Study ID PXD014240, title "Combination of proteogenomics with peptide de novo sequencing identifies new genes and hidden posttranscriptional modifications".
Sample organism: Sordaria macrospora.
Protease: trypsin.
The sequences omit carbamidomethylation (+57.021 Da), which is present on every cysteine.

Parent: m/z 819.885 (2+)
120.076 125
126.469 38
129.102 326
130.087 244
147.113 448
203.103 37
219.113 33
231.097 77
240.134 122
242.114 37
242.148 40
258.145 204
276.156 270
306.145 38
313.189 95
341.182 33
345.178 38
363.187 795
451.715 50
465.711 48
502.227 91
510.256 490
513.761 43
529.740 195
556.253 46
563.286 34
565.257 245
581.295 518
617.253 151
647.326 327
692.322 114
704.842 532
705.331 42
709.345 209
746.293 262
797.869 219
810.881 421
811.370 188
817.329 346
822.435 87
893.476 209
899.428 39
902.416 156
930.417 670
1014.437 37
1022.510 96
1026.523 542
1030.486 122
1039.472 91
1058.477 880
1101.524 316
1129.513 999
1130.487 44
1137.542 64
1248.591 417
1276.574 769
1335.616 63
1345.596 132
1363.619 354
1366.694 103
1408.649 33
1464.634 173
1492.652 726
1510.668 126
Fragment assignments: 129.102 y1-H2O; 130.087 y1-NH3; 147.113 y1; 203.103 a2; 219.113 AF internal; 231.097 b2; 242.148 LQ internal; 258.145 y2-H2O; 276.156 y2; 306.145 AFS internal; 313.189 ALQ internal; 345.178 y3-H2O; 363.187 y3; 465.711 b8++; 502.227 b4; 510.256 y4; 529.740 b9++; 556.253 b10-H2O++; 563.286 y5-H2O; 565.257 b10++; 581.295 y5; 617.253 b5; 647.326 y11++; 692.322 y6-NH3; 704.842 y12++; 709.345 y6; 746.293 b6; 810.881 precursor-H2O++; 811.370 precursor-NH3++; 817.329 b7; 822.435 y7; 893.476 y8; 902.416 a8; 930.417 b8; 1022.510 y9; 1030.486 a9; 1058.477 b9; 1101.524 a10; 1129.513 b10; 1137.542 y10; 1248.591 a11; 1276.574 b11; 1335.616 a12; 1345.596 b12-H2O; 1363.619 b12; 1492.652 b13
First choice: TEDRDEALQAFSEK
Certainty: high
Molecular formula: C68H107N19O28; Theoretical neutral mass: 1637.7533 Da; Backbone bonds with an ion: 12 of 13; Precursor neutral mass: 1637.755 Da; Residues whose order the peaks leave open: T1-E2